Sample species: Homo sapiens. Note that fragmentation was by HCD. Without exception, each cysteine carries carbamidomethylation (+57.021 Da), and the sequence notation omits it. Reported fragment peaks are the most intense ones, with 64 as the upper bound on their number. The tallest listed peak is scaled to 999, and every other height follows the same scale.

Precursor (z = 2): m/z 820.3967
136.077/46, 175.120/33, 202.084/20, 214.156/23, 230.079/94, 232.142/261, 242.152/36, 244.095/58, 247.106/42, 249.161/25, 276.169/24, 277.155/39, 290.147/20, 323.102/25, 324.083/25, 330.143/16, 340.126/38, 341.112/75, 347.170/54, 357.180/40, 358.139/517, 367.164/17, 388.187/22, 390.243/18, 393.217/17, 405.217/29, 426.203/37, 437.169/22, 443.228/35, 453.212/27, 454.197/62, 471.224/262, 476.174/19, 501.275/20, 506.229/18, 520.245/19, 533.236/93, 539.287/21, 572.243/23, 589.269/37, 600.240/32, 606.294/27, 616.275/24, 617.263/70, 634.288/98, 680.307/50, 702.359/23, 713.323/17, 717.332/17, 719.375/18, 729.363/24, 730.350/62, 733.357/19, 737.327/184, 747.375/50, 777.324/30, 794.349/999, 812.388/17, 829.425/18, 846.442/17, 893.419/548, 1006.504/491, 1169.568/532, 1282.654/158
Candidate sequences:
#1 NDQLYLVGGFGEDGR | 99%
Molecular formula: C71H106N20O25; Error: +9.2 ppm; Matched intensity: 91%; Protein match: Kelch domain-containing protein 9 (KLHDC9, Q8NEP7); Position in protein: 323-337; Taxon: Homo sapiens; Stretches of unproven order: N1-D2, G11-E12
Marked peaks:
mz,ion
175.120,y(1)
232.142,y(2)
347.170,y(3)
533.236,y(5)
680.307,y(6)
737.327,y(7)
794.349,y(8)
893.419,y(9)
1006.504,y(10)
1169.568,y(11)
1282.654,y(12)
230.079,b(2)
358.139,b(3)
471.224,b(4)
634.288,b(5)
747.375,b(6)
846.442,b(7)
777.324,y(8)-NH3
340.126,b(3)-H2O
341.112,b(3)-NH3
453.212,b(4)-H2O
454.197,b(4)-NH3
616.275,b(5)-H2O
617.263,b(5)-NH3
729.363,b(6)-H2O
730.350,b(6)-NH3
202.084,a(2)
330.143,a(3)
443.228,a(4)
606.294,a(5)
719.375,a(6)
214.156,int(QL-CO)
242.152,int(QL)
244.095,int(DQ)
249.161,int(LY-CO)
277.155,int(LY)
357.180,int(DQL)
390.243,int(LYL)
405.217,int(QLY)
520.245,int(DQLY)
136.077,imm(Y)